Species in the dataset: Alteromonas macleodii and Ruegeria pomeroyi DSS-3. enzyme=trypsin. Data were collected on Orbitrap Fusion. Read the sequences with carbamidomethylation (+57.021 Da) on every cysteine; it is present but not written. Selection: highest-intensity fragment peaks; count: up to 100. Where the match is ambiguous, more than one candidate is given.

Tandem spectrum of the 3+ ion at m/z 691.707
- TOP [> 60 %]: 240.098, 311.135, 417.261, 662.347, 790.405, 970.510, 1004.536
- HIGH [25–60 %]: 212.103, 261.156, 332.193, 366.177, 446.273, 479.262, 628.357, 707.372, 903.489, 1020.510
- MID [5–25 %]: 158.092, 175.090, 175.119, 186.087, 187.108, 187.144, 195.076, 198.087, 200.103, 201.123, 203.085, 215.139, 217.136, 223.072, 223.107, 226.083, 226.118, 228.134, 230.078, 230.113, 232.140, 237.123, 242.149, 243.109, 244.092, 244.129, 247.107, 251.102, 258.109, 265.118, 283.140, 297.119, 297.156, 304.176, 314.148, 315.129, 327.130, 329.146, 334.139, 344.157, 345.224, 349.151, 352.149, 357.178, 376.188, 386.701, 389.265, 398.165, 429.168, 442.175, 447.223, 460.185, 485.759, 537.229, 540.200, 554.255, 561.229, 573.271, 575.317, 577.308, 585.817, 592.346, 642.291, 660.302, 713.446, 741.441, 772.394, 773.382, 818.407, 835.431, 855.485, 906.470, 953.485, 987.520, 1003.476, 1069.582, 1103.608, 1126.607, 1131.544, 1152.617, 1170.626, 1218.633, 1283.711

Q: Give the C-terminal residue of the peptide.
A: R, that is, arginine.

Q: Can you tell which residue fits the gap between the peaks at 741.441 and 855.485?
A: A difference of 114.044 is observed; it matches asparagine (N), residue mass 114.043.

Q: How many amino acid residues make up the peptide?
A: 18 amino acid residues.

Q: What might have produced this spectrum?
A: RFLPNLNDVTLQSETLGR (99%)

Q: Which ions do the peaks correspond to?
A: y1-NH3 158.092; y1 175.119; int TL-CO 187.144; int VT 201.123; int PN 212.103; int TL 215.139; int NL 228.134; int ND 230.078; y2 232.140; int LQ 242.149; b2 304.176; y3 345.224; y7-H2O(2+) 386.701; a3 389.265; b3 417.261; y4 446.273; b8(2+) 485.759; int PNLND 554.255; y5 575.317; b10-NH3(2+) 577.308; b10(2+) 585.817; b5 628.357; y6 662.347; a6 713.446; b6 741.441; y7-H2O 772.394; y7-NH3 773.382; y7 790.405; b7 855.485; y8 903.489; b8-NH3 953.485; b8 970.510; y9 1004.536; b9 1069.582; y10 1103.608; b10-H2O 1152.617; b10 1170.626; y11 1218.633; b11 1283.711
Apparently also in the isolation window: EQAMLSYTQNAQDLFANK/3 at m/z 691.33, with b2 258.109; y2 261.156; b3 329.146; y3 332.193; b4 460.185; y4 479.262; b5 573.271; y5 592.346; b6 660.302; y6 707.372; y7 835.431; y8 906.470; y9 1020.510